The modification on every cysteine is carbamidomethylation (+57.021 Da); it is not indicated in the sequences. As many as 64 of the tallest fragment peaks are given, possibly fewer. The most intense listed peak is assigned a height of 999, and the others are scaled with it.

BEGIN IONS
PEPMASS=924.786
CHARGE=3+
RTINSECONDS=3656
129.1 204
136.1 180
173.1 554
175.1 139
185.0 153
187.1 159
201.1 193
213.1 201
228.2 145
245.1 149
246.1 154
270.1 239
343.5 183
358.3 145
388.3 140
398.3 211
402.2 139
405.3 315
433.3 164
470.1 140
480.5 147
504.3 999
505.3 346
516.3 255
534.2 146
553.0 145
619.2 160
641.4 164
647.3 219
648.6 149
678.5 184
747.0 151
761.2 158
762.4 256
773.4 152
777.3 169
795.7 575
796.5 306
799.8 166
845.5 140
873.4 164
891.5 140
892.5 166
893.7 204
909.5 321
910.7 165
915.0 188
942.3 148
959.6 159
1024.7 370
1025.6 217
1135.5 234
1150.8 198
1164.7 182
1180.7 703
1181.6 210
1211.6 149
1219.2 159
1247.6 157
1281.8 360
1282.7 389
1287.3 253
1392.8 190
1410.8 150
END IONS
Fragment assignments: y4 (504.3); y7 +PGH (795.7); y7++ (398.3); y8 +N (909.5); y9 +D (1024.7); y11 +GV (1180.7); y12 +T (1281.8); y14++ +IQ (762.4); b2 +VT (201.1); y8-H2O (891.5); a2 (173.1); y5 or y12++ (641.4); immonium Y (136.1); y4 iso1 (505.3); y7 iso1 (796.5); y9 iso1 (1025.6); y11 iso1 (1181.6)
Ranked matches:
- VTPN(+0.98)GYTLDQCIQTGVDNPGHPFIK (tentative, 55%)
- VTPNGYTLDQCIQTGVDN(+0.98)PGHPFIK (speculative, 20%)

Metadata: The biological material was derived from Homo sapiens. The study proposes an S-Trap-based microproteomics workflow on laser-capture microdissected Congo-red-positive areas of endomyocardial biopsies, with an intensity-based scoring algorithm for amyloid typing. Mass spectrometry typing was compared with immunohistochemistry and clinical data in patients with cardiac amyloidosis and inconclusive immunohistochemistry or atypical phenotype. Conditions of this sample: material: endomyocardial biopsy, amyloid-rich microdissected area; clinical group: cardiac amyloidosis; extract: S-Trap tryptic digest. Protein digestion was performed with trypsin. Spectra were acquired by HCD fragmentation; the instrument was Orbitrap Fusion. Fragments were measured at unit resolution, so match them within 0.5 m/z.